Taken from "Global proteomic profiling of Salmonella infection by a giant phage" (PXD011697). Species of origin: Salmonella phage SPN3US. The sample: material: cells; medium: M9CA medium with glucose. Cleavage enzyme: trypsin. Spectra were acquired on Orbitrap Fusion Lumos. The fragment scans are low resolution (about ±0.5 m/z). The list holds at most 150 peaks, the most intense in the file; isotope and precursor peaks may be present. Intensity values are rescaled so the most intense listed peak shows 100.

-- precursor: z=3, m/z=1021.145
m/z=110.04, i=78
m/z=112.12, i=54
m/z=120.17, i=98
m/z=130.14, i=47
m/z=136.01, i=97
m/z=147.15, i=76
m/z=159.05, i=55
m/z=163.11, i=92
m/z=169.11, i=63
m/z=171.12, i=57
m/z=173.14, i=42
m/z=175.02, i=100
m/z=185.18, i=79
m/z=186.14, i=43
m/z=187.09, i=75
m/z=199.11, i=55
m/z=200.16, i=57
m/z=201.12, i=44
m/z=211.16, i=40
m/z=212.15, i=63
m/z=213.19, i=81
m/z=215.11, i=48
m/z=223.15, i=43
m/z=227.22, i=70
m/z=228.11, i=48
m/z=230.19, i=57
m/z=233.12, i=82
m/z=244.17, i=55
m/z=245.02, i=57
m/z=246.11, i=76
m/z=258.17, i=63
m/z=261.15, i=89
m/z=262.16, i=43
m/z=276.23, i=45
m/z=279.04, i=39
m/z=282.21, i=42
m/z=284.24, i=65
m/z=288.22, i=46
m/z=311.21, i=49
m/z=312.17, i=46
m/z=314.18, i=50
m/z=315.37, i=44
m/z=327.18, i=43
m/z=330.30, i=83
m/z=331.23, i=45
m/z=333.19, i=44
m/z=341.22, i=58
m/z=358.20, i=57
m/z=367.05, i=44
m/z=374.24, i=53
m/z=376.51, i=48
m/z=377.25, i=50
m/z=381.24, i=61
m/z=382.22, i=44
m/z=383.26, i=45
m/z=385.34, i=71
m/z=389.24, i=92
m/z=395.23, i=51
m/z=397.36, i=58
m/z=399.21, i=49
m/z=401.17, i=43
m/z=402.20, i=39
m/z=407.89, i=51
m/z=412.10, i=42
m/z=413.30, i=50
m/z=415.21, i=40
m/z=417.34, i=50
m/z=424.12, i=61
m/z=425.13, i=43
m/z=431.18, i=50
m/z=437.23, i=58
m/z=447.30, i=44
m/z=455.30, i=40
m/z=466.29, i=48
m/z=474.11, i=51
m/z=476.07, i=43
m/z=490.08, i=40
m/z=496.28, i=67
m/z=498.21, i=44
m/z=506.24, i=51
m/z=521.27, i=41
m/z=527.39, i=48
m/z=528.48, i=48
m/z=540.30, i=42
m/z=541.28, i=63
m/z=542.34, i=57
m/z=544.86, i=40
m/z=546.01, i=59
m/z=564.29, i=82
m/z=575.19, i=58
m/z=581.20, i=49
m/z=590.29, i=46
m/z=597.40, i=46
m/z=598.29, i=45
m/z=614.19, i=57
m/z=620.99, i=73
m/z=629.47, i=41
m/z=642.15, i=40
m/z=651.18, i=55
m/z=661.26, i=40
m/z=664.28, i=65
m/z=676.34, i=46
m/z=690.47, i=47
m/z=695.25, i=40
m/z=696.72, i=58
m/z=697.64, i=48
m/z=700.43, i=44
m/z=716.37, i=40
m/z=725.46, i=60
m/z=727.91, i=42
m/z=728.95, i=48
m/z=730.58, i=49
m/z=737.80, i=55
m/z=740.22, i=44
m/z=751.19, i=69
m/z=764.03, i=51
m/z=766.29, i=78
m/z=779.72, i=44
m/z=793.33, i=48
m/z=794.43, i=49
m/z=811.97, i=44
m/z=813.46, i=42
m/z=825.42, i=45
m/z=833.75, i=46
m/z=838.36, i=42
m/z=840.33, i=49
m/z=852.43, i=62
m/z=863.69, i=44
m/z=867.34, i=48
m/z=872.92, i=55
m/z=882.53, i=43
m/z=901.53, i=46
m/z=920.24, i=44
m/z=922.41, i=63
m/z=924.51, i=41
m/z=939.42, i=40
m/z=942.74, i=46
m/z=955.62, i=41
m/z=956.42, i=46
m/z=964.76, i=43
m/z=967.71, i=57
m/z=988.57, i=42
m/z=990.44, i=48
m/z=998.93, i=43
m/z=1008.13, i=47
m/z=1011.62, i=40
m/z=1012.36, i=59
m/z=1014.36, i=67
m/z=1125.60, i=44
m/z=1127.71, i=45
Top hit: AMQGFDSQM(ox)DEIAFIPAQRDTGLGQYR
Chance of being right: 85%
Other possibilities: AM(ox)QGFDSQMDEIAFIPAQRDTGLGQYR [5%]
The peaks do not settle the modification site.
PTMs: oxidation on M9; Share of listed intensity explained: 6%; Backbone bonds with an ion: 4 of 26; Precursor neutral mass: 3060.413 Da; Residues whose order the peaks leave open: A1-M9, D10-Q18, R19-D20, T21-G24, Q25-R27
Peak labels (top candidate):
| m/z | ion |
|---|---|
| 120.17 | imm F |
| 136.01 | imm Y |
| 175.02 | y1 or a2 |
| 466.29 | y3 |
| 794.43 | y7 |
| 998.93 | b18++ |
| 1012.36 | b9 |